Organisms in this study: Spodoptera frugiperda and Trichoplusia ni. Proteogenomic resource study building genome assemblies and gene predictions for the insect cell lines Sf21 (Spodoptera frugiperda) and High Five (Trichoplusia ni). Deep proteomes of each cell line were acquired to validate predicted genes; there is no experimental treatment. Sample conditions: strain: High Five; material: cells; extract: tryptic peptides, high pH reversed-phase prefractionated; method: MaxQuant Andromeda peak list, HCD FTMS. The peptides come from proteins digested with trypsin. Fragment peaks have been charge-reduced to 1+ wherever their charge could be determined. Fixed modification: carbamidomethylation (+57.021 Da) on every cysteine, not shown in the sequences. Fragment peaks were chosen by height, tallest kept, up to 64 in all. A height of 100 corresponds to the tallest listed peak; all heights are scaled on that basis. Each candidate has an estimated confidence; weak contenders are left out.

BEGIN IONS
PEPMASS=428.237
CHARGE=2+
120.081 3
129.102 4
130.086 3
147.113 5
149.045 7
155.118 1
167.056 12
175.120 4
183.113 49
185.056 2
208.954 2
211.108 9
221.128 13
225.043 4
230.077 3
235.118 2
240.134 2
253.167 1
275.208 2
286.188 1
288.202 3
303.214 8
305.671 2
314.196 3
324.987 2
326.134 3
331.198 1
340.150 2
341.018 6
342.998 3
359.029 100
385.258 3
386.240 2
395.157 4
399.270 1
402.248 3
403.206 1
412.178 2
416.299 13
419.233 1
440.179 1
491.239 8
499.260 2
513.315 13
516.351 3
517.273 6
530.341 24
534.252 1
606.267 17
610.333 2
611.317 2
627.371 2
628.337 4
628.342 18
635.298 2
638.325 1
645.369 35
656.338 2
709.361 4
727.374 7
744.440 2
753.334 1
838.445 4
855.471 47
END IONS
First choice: [-17.0265]-QVDNLRK
Match confidence: 99%
Close rivals: nothing close
Modifications: cyclisation to pyroglutamate on the N-terminus; Calculated mass: 854.4610 Da; Matched intensity: 49%; Backbone bonds with an ion: 6 of 6; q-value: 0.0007; From protein: CTP synthase (LOC113507725, A0A7E5X1B5); Location: 295-301; Species: Trichoplusia ni; Residues the ladder does not order: none
Ion assignments: 129.102 -> y1-H2O, 130.086 -> y1-NH3, 147.113 -> y1, 183.113 -> a2, 211.108 -> b2, 286.188 -> y2-NH3, 303.214 -> y2, 326.134 -> b3, 399.270 -> y3-NH3, 416.299 -> y3, 419.233 -> p-H2O 2+, 440.179 -> b4, 499.260 -> internal DNLR, 513.315 -> y4-NH3, 530.341 -> y4, 628.342 -> y5-NH3, 645.369 -> y5, 709.361 -> b6, 744.440 -> y6, 855.471 -> p